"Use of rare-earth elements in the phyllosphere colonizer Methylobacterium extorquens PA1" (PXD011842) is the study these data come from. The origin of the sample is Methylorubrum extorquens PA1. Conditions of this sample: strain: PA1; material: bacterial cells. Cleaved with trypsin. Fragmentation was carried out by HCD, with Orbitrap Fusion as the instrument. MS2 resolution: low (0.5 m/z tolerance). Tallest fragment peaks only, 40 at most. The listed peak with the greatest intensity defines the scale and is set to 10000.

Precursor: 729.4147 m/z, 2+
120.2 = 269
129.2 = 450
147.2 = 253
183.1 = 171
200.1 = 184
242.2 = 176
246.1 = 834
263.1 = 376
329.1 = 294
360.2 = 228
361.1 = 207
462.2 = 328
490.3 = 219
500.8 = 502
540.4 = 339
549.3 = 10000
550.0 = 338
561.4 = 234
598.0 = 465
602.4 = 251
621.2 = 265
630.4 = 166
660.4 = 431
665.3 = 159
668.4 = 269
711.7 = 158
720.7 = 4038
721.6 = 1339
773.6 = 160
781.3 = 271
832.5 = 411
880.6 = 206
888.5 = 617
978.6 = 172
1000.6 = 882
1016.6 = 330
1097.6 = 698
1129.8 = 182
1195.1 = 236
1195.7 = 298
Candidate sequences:
* QAELKDIVVTDVK: 99%
Mass error: +0.8 ppm; Backbone bonds with an ion: 10 of 12; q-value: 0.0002; Neutral mass: 1456.815 Da; Order taken from the database: Q1-A2, D6-I7
Annotation:
120.2 = 269 "none"
129.2 = 450 "y1-H2O"
147.2 = 253 "y1"
183.1 = 171 "b2-NH3"
200.1 = 184 "b2"
242.2 = 176 "none"
246.1 = 834 "y2"
263.1 = 376 "none"
329.1 = 294 "b3"
360.2 = 228 "none"
361.1 = 207 "none"
462.2 = 328 "y4"
490.3 = 219 "none"
500.8 = 502 "none"
540.4 = 339 "none"
549.3 = 10000 "b10++"
550.0 = 338 "none"
561.4 = 234 "y5"
598.0 = 465 "none"
602.4 = 251 "none"
621.2 = 265 "none"
630.4 = 166 "none"
660.4 = 431 "y6"
665.3 = 159 "none"
668.4 = 269 "b6-NH3"
711.7 = 158 "none"
720.7 = 4038 "precursor-H2O++"
721.6 = 1339 "none"
773.6 = 160 "none"
781.3 = 271 "none"
832.5 = 411 "none"
880.6 = 206 "b8-NH3"
888.5 = 617 "y8"
978.6 = 172 "b9-H2O"
1000.6 = 882 "none"
1016.6 = 330 "y9"
1097.6 = 698 "b10"
1129.8 = 182 "none"
1195.1 = 236 "none"
1195.7 = 298 "b11-NH3"